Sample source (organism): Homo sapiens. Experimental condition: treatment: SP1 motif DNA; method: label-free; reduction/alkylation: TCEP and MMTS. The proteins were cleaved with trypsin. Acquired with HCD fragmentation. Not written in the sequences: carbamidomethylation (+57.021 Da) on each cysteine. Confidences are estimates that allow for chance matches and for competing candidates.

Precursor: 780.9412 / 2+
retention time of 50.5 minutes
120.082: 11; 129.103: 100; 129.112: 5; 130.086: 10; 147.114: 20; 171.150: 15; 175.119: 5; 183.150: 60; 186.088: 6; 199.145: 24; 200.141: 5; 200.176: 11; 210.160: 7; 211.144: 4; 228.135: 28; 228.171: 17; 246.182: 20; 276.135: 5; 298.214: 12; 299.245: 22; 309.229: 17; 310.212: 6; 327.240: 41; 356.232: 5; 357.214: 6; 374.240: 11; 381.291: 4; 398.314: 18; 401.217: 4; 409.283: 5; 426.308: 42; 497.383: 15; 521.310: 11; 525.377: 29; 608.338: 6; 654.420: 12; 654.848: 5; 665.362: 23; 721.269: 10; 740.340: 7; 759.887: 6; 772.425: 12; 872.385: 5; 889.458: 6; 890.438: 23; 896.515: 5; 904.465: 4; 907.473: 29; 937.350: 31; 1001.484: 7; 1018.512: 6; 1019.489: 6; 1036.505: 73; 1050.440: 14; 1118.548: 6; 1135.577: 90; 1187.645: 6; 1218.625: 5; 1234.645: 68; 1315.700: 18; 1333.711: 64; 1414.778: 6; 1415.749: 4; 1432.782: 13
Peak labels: 129.103 -> y1-H2O | 1135.577 -> y10 | 1036.505 -> y9 | 1234.645 -> y11 | 1333.711 -> y12 | 426.308 -> b4 | 327.240 -> b3 | 907.473 -> y8 | 525.377 -> b5 | 228.135 -> internal-QV | 199.145 -> internal-VV | 665.362 -> y6 | 890.438 -> y8-NH3 | 299.245 -> a3 | 147.114 -> y1 | 246.182 -> y2 | 398.314 -> a4 | 1315.700 -> b12 | 228.171 -> b2 | 309.229 -> b3-H2O | 497.383 -> a5 | 171.150 -> internal-VV-CO | 1432.782 -> y13 | 298.214 -> internal-VVV | 654.420 -> b6 | 772.425 -> precursor-NH3^2+ | 374.240 -> y3 | 120.082 -> immonium F | 200.176 -> a2 | 521.310 -> y4 | 130.086 -> y1-NH3 | 210.160 -> b2-H2O | 889.458 -> y8-H2O | 357.214 -> y3-NH3 | 310.212 -> b3-NH3 | 1414.778 -> b13 | 1187.645 -> b11 | 608.338 -> y5 | 1019.489 -> y9-NH3 | 1118.548 -> y10-NH3 | 276.135 -> internal-FQ | 409.283 -> b4-NH3 | 200.141 -> internal-QV-CO | 896.515 -> b8 | 356.232 -> y3-H2O | 1415.749 -> y13-NH3 | 211.144 -> b2-NH3
Proposed peptide: KVVVVEQNGSFQVK 99%
Modified residues: none
Calculated monoisotopic mass: 1559.8671 Da
Mass error: +0.5 ppm
Share of listed intensity explained: 84%
Source protein: Zinc finger protein 740 (ZNF740, Q8NDX6)
Precursor neutral mass: 1559.868 Da